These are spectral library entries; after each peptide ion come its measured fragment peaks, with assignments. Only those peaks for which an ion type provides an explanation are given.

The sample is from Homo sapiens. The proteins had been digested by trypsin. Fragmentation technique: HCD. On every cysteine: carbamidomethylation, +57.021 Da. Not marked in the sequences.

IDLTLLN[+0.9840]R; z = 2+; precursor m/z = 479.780
158.0924|3.5 = y1-NH3+
175.1190|41.7 = y1+
187.1441|9.3 = internal LT-CO
197.1287|3.8 = internal LT-H2O
199.1803|3.4 = internal LL-CO
201.1233|36.4 = a2+
215.1392|10.5 = internal LT
227.1750|1.9 = internal LL
229.1182|47.8 = b2+
273.1190|5.5 = y2-NH3+
290.1454|8.4 = y2+
310.2123|4.7 = internal LTL-H2O
312.1555|8.9 = internal DLT-H2O
328.2234|1.9 = internal LTL
330.1658|6.9 = internal DLT
342.2020|7.5 = b3+
356.7214|2.3 = y6-H2O++
386.2034|6.8 = y3-NH3+
403.2297|28.6 = y3+
414.2342|1.6 = y7-H2O++
425.2392|9.9 = b4-H2O+
443.2494|5.7 = b4+
470.7751|1.5 = precursor-H2O++
499.2857|2.6 = y4-NH3+
516.3141|58.1 = y4+
538.3250|1.6 = b5-H2O+
556.3303|1.7 = b5+
599.3500|3.2 = y5-H2O+
600.3391|2.3 = y5-NH3+
617.3615|93.9 = y5+
712.4343|7.2 = y6-H2O+
730.4452|100.0 = y6+
827.4595|10.7 = y7-H2O+
845.4718|93.8 = y7+
Estimated probability: 99%

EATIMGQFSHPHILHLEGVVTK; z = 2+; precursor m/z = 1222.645
110.0720|28.7 = immonium H
129.1027|7.4 = y1-H2O+
173.0928|6.8 = a2+
183.0768|31.0 = b2-H2O+
223.1561|8.6 = internal HI-CO
235.1196|35.3 = internal HP
248.1616|12.1 = y2+
251.1504|20.7 = internal HI
284.1249|24.7 = b3-H2O+
302.1342|9.9 = b3+
317.1295|8.2 = internal MGQ
347.2300|22.5 = y3+
364.2365|7.6 = internal HIL
397.2079|21.6 = b4-H2O+
503.3202|75.7 = y5+
528.2537|8.3 = b5-H2O+
598.3522|7.4 = internal PHILH
632.3630|33.1 = y6+
745.4485|27.2 = y7+
860.4026|13.7 = b8-H2O+
882.5055|32.5 = y8+
947.4418|9.0 = b9-H2O+
950.0203|10.8 = y17++
971.4948|8.0 = b17++
995.5917|30.6 = y9+
1049.5415|22.5 = b19++
1084.4877|36.6 = b10-H2O+
1099.0684|29.4 = b20++
1102.5004|61.3 = b10+
1108.6747|10.8 = y10+
1140.5863|12.9 = b21-H2O++
1149.5914|14.3 = b21++
1213.6448|100.0 = precursor-H2O++
1342.7911|89.7 = y12+
1479.8396|8.3 = y13+
1562.7836|9.2 = b14+
1563.7850|11.4 = b14+ iso1
1566.8822|9.5 = y14+
1699.8511|7.9 = b15+
1812.9449|7.0 = b16+
1941.9916|8.2 = b17+
Estimated probability: 99%